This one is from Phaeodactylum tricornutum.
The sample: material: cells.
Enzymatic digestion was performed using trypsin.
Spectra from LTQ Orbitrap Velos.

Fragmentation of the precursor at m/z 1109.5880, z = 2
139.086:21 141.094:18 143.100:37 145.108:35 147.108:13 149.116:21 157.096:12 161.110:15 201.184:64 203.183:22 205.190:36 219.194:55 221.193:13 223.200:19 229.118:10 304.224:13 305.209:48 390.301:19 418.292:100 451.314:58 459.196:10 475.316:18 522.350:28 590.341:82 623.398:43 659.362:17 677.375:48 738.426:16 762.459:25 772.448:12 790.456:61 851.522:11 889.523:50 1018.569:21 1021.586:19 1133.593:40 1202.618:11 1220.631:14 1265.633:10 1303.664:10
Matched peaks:
229.118 int(VE)
305.209 cleaved tag
390.301 a1
418.292 b1
451.314 y1
475.316 b2
522.350 y2
590.341 b3
623.398 y3
659.362 b4-H2O
677.375 b4
738.426 y4
762.459 a5
772.448 b5-H2O
790.456 b5
851.522 y5
889.523 b6
1018.569 b7
1133.593 b8
1202.618 b9-H2O
1220.631 b9
1303.664 b10-CH4SO
Peptide candidates:
  (itraq8)-IGDSLVEDSM(ox)IDTAK(itraq8), probability 0.99
Modified residues: an iTRAQ 8-plex tag on the N-terminus, oxidation on M10 and an iTRAQ 8-plex tag on K15 | Theoretical neutral mass: 2217.1660 Da | Mass error: -2.0 ppm | Bonds covered: 14 of 14 | From protein: Phosphoglycerate kinase (PTTT1_LOCUS21198, A0A8J9S5R0) | Order taken from the database: none